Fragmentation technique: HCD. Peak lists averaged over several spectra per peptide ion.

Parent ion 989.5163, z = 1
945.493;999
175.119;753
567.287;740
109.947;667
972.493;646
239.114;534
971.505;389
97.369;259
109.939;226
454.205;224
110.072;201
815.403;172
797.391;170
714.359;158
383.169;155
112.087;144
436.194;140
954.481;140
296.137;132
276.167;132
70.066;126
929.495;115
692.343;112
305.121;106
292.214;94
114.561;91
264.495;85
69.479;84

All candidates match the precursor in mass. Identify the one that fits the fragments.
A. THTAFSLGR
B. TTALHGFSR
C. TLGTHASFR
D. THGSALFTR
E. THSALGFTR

D fits best. Looking at matched b and y ions, we get 3 for A, 2 for B, 2 for C, 9 for D and 6 for E.

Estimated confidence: 0.99
Assignments:
  110.072 immonium H
  112.087 immonium R-NH3
  175.119 y1
  239.114 b2
  276.167 y2
  296.137 b3
  383.169 b4
  436.194 b5-H2O
  454.205 b5
  567.287 b6
  714.359 b7
  797.391 b8-H2O
  815.403 b8
  971.505 parent-H2O
  972.493 parent-NH3